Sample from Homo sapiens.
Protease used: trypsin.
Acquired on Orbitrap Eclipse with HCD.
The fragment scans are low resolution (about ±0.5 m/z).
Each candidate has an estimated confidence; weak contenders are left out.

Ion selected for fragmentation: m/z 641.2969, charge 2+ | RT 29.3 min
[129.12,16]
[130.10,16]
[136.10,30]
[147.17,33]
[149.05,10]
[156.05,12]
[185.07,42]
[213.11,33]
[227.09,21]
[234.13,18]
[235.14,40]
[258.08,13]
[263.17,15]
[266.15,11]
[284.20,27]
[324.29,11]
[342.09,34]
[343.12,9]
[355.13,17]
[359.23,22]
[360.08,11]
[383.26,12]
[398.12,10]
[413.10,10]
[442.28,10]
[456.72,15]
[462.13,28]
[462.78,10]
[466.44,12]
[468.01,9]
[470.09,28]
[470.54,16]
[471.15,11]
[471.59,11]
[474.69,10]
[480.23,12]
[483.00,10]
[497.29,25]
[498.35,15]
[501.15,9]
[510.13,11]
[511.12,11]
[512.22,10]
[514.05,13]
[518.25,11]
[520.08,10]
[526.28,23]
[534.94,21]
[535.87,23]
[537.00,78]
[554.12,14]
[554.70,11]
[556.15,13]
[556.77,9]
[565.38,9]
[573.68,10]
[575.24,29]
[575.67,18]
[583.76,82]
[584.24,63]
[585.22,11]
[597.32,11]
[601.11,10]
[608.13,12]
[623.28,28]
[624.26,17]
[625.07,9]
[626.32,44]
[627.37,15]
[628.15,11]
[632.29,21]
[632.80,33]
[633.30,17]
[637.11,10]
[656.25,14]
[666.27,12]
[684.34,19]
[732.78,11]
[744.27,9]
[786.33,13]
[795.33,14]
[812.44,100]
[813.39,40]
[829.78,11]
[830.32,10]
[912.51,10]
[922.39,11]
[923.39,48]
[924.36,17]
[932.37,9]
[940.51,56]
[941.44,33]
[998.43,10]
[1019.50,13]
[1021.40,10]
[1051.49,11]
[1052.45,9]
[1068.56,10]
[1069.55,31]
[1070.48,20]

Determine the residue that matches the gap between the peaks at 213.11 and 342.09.
Observed 128.98, residue mass 129.04, matched to glutamate (E).

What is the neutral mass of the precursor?
1280.579 Da, where the mass equals 2 times (m/z − 1.00728).

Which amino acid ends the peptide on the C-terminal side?
That is lysine (K).

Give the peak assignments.
m/z 147.17: y(1)
m/z 284.20: y(2)
m/z 383.26: y(3)
m/z 497.29: y(4)
m/z 626.32: y(5)
m/z 812.44: y(6)
m/z 940.51: y(7)
m/z 1069.55: y(8)
m/z 583.76: y(9)++
m/z 213.11: b(2)
m/z 342.09: b(3)
m/z 656.25: b(5)
m/z 998.43: b(8)
m/z 129.12: y(1)-H2O
m/z 130.10: y(1)-NH3
m/z 266.15: y(2)-H2O
m/z 1051.49: y(8)-H2O
m/z 185.07: a(2)
m/z 632.29: prec-H2O++
m/z 627.37: y(5) isotope
m/z 813.39: y(6) isotope
m/z 941.44: y(7) isotope
m/z 1052.45: y(8)-H2O isotope
m/z 1070.48: y(8) isotope

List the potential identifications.
1. DPEQWENVHK (99%)

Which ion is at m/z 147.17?
m/z 147.17, ion y(1), the last residue (K), charge 1+.

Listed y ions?
y1, y2, y3, y4, y5, y6, y7, y8 and y9.

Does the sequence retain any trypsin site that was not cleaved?
No.

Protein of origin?
L-lactate dehydrogenase A-like 6A (LDHAL6A, Q6ZMR3), residues 223 to 232.